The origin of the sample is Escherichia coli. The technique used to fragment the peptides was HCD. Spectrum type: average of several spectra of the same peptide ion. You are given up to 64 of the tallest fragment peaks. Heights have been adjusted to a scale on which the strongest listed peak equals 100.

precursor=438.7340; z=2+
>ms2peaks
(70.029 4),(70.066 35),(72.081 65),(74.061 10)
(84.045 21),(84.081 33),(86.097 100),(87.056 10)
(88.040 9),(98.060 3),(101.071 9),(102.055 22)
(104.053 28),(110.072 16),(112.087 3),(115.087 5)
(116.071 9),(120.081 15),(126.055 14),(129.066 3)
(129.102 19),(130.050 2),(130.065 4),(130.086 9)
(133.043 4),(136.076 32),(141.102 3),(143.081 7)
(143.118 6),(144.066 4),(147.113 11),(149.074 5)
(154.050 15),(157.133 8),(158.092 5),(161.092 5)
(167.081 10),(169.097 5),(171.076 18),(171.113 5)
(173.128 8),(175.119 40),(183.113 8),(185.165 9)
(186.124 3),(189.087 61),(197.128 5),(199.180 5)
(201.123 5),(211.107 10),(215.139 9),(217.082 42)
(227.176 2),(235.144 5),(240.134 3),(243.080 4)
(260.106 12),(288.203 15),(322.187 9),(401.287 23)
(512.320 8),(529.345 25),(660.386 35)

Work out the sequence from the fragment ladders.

Precursor record: m/z 438.7340 | charge 2+ | neutral mass 875.453 Da.

y series read C-terminus first; origin at water plus a proton (19.018):
y1 175.119: +156.101 = R
y2 288.203: +113.084 = L/I
y3 401.287: +113.084 = L/I
y4 529.345: +128.058 = Q
y5 660.386: +131.041 = M
The last y ion falls 216.07 short of MH+, which corresponds to a gap (could be C + L/I, or D + T, or E + S, in either order)

That gives [216.07 Da]MQLLR; these steps do not settle the rest. Read L as L or I.

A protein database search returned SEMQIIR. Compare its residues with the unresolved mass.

- SE: calculated 216.075, observed 216.07
Its calculated mass is 875.453 Da, and the precursor gives 875.453.

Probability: 99%
Ion assignments: [(84.045, "Imm-E-H2O"), (86.097, "Imm-L/I"), (101.071, "Imm-Q"), (102.055, "Imm-E"), (104.053, "Imm-M"), (112.087, "Imm-R-NH3"), (158.092, "y(1)-NH3"), (175.119, "y(1)"), (189.087, "a(2)"), (199.180, "int II-CO"), (217.082, "b(2)"), (227.176, "int II"), (260.106, "int MQ"), (288.203, "y(2)"), (322.187, "y(5)-NH3^2"), (401.287, "y(3)"), (512.320, "y(4)-NH3"), (529.345, "y(4)"), (660.386, "y(5)")]